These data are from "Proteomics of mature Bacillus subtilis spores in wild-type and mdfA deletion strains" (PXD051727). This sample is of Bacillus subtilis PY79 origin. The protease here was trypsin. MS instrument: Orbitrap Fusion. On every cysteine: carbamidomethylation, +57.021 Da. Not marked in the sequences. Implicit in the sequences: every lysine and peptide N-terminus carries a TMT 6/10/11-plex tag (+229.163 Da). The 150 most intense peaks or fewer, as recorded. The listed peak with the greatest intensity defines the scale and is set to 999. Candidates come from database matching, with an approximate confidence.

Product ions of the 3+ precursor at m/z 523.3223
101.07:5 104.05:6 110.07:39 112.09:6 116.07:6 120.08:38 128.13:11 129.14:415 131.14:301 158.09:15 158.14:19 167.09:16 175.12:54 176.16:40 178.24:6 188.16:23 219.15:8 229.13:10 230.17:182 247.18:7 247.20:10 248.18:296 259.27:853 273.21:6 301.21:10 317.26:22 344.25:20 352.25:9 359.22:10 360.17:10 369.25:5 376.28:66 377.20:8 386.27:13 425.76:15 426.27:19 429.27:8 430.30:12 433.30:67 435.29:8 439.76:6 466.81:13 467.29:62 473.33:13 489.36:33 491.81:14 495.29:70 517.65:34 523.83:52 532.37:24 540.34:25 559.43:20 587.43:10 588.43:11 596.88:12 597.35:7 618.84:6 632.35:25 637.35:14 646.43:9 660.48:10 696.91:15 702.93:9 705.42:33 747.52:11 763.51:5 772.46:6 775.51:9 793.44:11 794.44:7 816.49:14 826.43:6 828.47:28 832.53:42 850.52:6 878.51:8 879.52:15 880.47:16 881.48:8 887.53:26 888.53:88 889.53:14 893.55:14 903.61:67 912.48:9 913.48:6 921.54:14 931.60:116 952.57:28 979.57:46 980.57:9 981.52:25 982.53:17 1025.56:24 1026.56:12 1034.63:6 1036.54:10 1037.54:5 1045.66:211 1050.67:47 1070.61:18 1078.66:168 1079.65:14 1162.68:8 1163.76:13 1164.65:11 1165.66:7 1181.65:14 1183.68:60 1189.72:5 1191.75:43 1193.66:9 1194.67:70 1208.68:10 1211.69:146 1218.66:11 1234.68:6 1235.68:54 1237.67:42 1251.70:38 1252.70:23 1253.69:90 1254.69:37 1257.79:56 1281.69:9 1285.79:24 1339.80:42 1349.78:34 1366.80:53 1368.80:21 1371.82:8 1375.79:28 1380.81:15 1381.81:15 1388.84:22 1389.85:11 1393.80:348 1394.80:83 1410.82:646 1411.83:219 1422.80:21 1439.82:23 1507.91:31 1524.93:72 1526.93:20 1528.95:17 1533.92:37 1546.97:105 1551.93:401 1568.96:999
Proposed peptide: KTSGVFIMAR (prob. 0.90)
Modified residues: only the fixed ones | Calculated mass: 1566.9322 Da | Backbone bonds with an ion: 8 of 9 | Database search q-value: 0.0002 | Precursor neutral mass: 1566.945 Da
Ions assigned:
175.12 y1
377.20 y3
637.35 y5
793.44 y7
880.47 y8
981.52 y9
587.43 b1
775.51 b3
832.53 b4
931.60 b5
1078.66 b6
1191.75 b7
158.09 y1-NH3
229.13 y2-NH3
360.17 y3-NH3
559.43 a1
660.48 a2
747.52 a3
903.61 a5
1050.67 a6
1163.76 a7
104.05 immonium M
112.09 immonium R-NH3
120.08 immonium F
230.17 cleaved tag
128.13 reporter ion
129.14 reporter ion
131.14 reporter ion
794.44 y7 13C
881.48 y8 13C
982.53 y9 13C